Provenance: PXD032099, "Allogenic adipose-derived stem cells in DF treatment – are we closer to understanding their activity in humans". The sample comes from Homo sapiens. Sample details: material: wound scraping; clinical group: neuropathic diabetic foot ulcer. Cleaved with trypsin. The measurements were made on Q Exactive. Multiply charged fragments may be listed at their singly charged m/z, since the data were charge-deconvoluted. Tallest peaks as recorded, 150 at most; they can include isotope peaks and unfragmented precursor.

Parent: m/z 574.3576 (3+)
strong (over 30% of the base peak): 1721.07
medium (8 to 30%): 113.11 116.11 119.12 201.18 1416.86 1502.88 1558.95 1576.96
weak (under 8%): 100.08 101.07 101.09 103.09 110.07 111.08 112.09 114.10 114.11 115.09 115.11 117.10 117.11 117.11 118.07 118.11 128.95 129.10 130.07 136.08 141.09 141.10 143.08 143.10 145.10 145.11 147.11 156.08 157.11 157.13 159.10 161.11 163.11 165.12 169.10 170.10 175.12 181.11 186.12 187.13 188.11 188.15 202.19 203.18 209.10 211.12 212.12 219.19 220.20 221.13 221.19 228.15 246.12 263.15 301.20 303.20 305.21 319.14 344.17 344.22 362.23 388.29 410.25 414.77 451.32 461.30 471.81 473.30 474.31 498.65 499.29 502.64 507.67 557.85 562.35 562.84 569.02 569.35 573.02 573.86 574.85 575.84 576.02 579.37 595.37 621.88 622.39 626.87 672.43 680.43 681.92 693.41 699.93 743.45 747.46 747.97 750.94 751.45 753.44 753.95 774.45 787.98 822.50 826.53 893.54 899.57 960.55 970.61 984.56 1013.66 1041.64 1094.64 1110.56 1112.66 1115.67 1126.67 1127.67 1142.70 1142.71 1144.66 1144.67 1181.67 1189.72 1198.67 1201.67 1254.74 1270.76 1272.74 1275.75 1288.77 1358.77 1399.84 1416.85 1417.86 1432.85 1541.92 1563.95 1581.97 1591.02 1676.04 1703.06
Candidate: ARPAK[iTRAQ8plex]AAATQK[iTRAQ8plex] [probable]
Modified residues: an iTRAQ 8-plex tag on K5 and an iTRAQ 8-plex tag on K11
Formula: C61[13C]14H133N23[15N]2O20
Calculated monoisotopic mass: 1720.0569 Da
Error: -3.4 ppm
Backbone bonds with an ion: 7 of 10
Protein: Fibrinogen beta chain (FGB, P02675)
Observed mass: 1720.051 Da
Order taken from the database: A1-R2, P3-K5
Peaks accounted for:
101.07	imm Q
112.09	imm R-NH3
113.11	tag reporter
114.11	tag reporter
115.11	tag reporter
116.11	tag reporter
117.11	tag reporter
117.11	tag reporter
118.11	tag reporter
119.12	tag reporter
211.12	b2-NH3
212.12	b2-NH3 isotope
228.15	b2
305.21	cleaved tag
414.77	b5++
451.32	y1
498.65	y9+++
562.35	y2-NH3
562.84	b9-H2O++
579.37	y2
626.87	b10-H2O++
680.43	y3
747.46	y9++
747.97	y9++ isotope
751.45	y4
822.50	y5
893.54	y6
899.57	b6
970.61	b7
1013.66	a8
1041.64	b8
1142.70	b9
1270.76	b10
1721.07	parent